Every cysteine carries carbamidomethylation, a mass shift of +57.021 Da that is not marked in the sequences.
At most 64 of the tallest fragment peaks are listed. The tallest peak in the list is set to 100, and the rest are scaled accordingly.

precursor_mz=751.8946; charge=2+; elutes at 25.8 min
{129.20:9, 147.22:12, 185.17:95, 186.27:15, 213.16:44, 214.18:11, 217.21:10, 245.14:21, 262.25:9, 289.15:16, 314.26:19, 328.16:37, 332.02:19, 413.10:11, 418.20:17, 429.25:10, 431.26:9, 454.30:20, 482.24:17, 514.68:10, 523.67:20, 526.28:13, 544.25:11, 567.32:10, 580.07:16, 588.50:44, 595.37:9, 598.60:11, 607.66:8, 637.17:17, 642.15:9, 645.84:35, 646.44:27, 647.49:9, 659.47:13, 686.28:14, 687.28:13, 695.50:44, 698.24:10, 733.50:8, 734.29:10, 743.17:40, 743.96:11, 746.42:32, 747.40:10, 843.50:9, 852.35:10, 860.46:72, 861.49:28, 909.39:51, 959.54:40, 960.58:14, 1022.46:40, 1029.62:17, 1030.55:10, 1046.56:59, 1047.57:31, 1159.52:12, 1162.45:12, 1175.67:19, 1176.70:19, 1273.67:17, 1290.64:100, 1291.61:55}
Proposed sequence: LVDESVNSQLRDK, confident
PTMs: none
Mass error: +0.7 ppm
Intensity explained: 62%
Backbone bonds with an ion: 11 of 12
Order not fixed by the main ion series: Q9-L10
Fragment assignments: y1-H2O = 129.20; y1 = 147.22; a2 = 185.17; b2 = 213.16; y2-NH3 = 245.14; y2 = 262.25; b3 = 328.16; y3 = 418.20; a4 = 429.25; b5-H2O = 526.28; b5 = 544.25; y10++ = 588.50; y11++ = 645.84; y5 = 659.47; y12++ = 695.50; p-H2O++ = 743.17; y6 = 746.42; y6 isotope = 747.40; y7 = 860.46; y7 isotope = 861.49; y8 = 959.54; y8 isotope = 960.58; y9 = 1046.56; y9 isotope = 1047.57; y10 = 1175.67; y11 = 1290.64; y11 isotope = 1291.61

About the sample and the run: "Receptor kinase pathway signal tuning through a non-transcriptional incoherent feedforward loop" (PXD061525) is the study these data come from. Source species: Arabidopsis thaliana. Digestion: trypsin. These spectra were measured on Orbitrap Fusion. Fragment m/z values are accurate only to about 0.5.